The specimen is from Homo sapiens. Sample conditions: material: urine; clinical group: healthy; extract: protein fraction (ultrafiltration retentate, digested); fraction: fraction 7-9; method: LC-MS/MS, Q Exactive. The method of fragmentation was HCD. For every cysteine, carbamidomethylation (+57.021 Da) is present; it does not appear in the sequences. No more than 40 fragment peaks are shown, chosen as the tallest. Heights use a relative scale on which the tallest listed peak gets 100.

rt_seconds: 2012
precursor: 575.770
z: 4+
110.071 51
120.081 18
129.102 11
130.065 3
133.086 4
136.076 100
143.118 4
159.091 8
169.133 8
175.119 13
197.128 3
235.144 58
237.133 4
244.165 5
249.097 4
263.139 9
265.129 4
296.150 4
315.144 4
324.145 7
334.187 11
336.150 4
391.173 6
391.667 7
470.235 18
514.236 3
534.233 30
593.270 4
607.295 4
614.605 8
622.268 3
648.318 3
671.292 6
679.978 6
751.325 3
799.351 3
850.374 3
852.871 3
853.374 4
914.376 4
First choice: VYPVHWQFSELDQHPM(+15.99)DR (firm)
Mods: oxidation on M16 | Calculated mass: 2299.0480 Da | Intensity explained: 90% | Cleavages seen: 10 of 17 | Measured neutral mass: 2299.051 Da
Peak annotations:
ion	m/z
y1 +R	175.119
y4 +PM(+15.99)D	534.233
y5 +H	671.292
y5++	336.150
y6 +Q	799.351
y7 +D	914.376
y8++ +L	514.236
y10++ +SE	622.268
y13++ +WQF	852.871
y14+++ +H	614.605
y16+++ +PV	679.978
b2 +VY	263.139
y4-CH4SO	470.235
y5-CH4SO	607.295
y6-H2O++	391.173
y6-NH3++	391.667
y7-CH4SO	850.374
y12-NH3++	751.325
a2	235.144
int. PV-CO	169.133
int. PV	197.128
int. VH	237.133
int. HW-CO	296.150
int. WQ	315.144
int. HW	324.145
int. PVH	334.187
imm(H)	110.071
imm(F)	120.081
imm(Y)	136.076
imm(W)	159.091
y13++ 13C	853.374